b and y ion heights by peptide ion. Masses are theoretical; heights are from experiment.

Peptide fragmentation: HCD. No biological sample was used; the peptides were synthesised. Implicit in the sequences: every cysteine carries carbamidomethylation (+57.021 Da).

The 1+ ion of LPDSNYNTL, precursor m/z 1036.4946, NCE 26
211.144 6 b2
326.171 7 b3
347.193 6 y3
413.203 10 b4
527.246 54 b5
624.299 4 y5
690.309 100 b6
711.331 8 y6
804.352 80 b7
905.400 68 b8
923.411 64 y8

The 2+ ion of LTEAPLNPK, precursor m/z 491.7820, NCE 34
147.113 30 y1
215.139 29 b2
244.166 37 y2
284.676 19 y5(2+)
344.182 4 b3
358.208 35 y3
471.293 8 y4
568.345 100 y5
639.382 63 y6
768.425 63 y7
869.473 33 y8

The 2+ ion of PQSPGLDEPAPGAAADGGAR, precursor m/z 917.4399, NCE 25
175.119 4 y1
226.119 34 b2
313.151 48 b3
360.199 24 y4
546.263 8 y6
580.309 10 b6
695.336 22 b7
761.368 100 y17(2+)
804.884 70 y18(2+)
824.378 24 b8
842.411 51 y10
992.468 16 b10
1010.501 68 y12
1139.544 32 y13
1217.580 6 b13
1254.571 19 y14
1474.681 9 b16
1521.729 33 y17
1608.761 16 y18

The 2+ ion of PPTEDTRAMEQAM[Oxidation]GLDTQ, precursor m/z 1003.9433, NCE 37
147.076 100 y1
248.124 71 y2
296.160 15 b3
425.203 13 b4
540.230 93 b5
628.782 45 b11(2+)
641.278 14 b6
664.301 83 b12(2+)
734.332 21 y13(2+)
766.329 17 b14(2+)
797.379 13 b7
880.385 25 b16(2+)
999.456 20 b9
1128.499 38 b10
1467.657 20 y13

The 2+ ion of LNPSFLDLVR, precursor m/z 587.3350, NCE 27
175.119 1 y1
228.134 19 b2
274.187 1 y2
325.187 1 b3
381.729 1 y6(2+)
387.271 2 y3
412.219 1 b4
425.245 1 y7(2+)
473.771 100 y8(2+)
502.298 4 y4
530.793 3 y9(2+)
559.287 1 b5
615.382 6 y5
672.372 1 b6
762.451 7 y6
787.398 1 b7
849.483 6 y7
946.536 35 y8
1060.579 1 y9

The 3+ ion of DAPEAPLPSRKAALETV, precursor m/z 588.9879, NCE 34
118.086 37 y1
187.071 43 b2
219.134 100 y2
284.124 4 b3
348.177 5 y3
413.167 5 b4
484.204 3 b5
536.311 28 y10(2+)
592.854 3 y11(2+)
641.380 67 y12(2+)
676.898 78 y13(2+)
709.394 3 b14(2+)
741.420 53 y14(2+)
789.946 59 y15(2+)
974.563 2 y9
1071.616 31 y10
1184.700 4 y11
1281.753 11 y12
1352.790 3 y13

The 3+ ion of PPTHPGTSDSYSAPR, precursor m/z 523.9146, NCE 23
175.119 1 y1
215.624 2 y4(2+)
217.113 1 b4(2+)
265.640 2 b5(2+)
272.172 9 y2
294.150 10 b6(2+)
296.160 1 b3
297.156 12 y5(2+)
340.672 5 y6(2+)
343.209 18 y3
344.674 10 b7(2+)
388.190 9 b8(2+)
398.185 1 y7(2+)
430.241 80 y4
433.219 59 b4
441.701 2 y8(2+)
445.704 45 b9(2+)
489.220 38 b10(2+)
492.225 2 y9(2+)
569.262 100 y11(2+)
570.751 17 b11(2+)
587.294 3 b6
593.304 30 y5
614.267 10 b12(2+)
637.792 2 y12(2+)
649.786 2 b13(2+)
680.336 28 y6
688.341 5 b7
736.842 50 y14(2+)
775.373 3 b8
795.363 13 y7
882.395 10 y8
890.400 9 b9
977.432 13 b10
983.443 7 y9
1040.464 3 y10
1137.517 4 y11
1140.496 2 b11
1227.528 1 b12

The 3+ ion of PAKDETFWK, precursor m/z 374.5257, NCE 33
147.113 61 y1
149.100 1 b3(2+)
169.097 14 b2
206.613 16 b4(2+)
240.634 4 y3(2+)
271.134 3 b5(2+)
291.158 2 y4(2+)
297.192 13 b3
321.658 5 b6(2+)
333.192 100 y2
395.193 4 b7(2+)
412.219 18 b4
477.240 16 y7(2+)
480.261 38 y3
512.759 12 y8(2+)
541.262 8 b5
581.308 17 y4
642.309 7 b6
710.351 8 y5
789.378 8 b7
825.378 32 y6
953.473 1 y7